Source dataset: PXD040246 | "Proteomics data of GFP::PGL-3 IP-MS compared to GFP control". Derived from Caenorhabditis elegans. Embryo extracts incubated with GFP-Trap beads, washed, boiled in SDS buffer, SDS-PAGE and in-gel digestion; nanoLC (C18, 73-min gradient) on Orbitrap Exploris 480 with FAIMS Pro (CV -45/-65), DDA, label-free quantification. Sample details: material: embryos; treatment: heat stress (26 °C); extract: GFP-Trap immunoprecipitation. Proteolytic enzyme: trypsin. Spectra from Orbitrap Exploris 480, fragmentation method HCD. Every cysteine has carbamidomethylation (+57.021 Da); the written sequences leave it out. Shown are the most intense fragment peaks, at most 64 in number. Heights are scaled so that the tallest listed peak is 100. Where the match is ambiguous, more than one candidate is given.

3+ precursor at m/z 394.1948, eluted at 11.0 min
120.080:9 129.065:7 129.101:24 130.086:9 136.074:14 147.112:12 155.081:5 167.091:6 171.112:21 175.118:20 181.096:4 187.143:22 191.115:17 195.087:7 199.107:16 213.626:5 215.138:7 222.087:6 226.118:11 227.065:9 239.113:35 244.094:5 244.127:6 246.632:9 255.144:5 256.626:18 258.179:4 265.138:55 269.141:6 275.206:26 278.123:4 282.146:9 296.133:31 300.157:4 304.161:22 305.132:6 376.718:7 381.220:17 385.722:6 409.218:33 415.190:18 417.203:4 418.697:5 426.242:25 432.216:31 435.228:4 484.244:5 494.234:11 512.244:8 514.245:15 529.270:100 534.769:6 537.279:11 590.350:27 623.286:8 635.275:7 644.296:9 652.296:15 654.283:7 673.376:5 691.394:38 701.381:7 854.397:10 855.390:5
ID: THGLQDPQER [high]
PTMs: none | Formula: C48H77N17O18 | Monoisotopic mass: 1179.5632 Da | Mass error: -0.6 ppm | Share of listed intensity explained: 53% | Backbone bonds with an ion: 8 of 9 | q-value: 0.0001 | Protein match: SWI/SNF chromatin-remodeling accessory subunit 2 (swsn-2.2, O02101) | Taxon: Caenorhabditis elegans
Fragment ions:
120.080 9 unassigned
129.065 7 unassigned
129.101 24 unassigned
130.086 9 unassigned
136.074 14 unassigned
147.112 12 unassigned
155.081 5 unassigned
167.091 6 internal HG-28
171.112 21 internal GL
175.118 20 y1
181.096 4 unassigned
187.143 22 unassigned
191.115 17 unassigned
195.087 7 internal HG
199.107 16 unassigned
213.626 5 unassigned
215.138 7 unassigned
222.087 6 unassigned
226.118 11 internal PQ
227.065 9 unassigned
239.113 35 b2
244.094 5 internal QD
244.127 6 unassigned
246.632 9 unassigned
255.144 5 unassigned
256.626 18 y4-17^2
258.179 4 unassigned
265.138 55 y4^2
269.141 6 b5^2
275.206 26 unassigned
278.123 4 b3-18
282.146 9 unassigned
296.133 31 b3
300.157 4 unassigned
304.161 22 y2
305.132 6 unassigned
376.718 7 unassigned
381.220 17 a4
385.722 6 unassigned
409.218 33 b4
415.190 18 y3-17
417.203 4 unassigned
418.697 5 unassigned
426.242 25 unassigned
432.216 31 y3
435.228 4 unassigned
484.244 5 unassigned
494.234 11 unassigned
512.244 8 y4-17
514.245 15 unassigned
529.270 100 y4
534.769 6 unassigned
537.279 11 b5
590.350 27 unassigned
623.286 8 unassigned
635.275 7 b6-17
644.296 9 y5
652.296 15 b6
654.283 7 unassigned
673.376 5 unassigned
691.394 38 unassigned
701.381 7 unassigned
854.397 10 unassigned
855.390 5 unassigned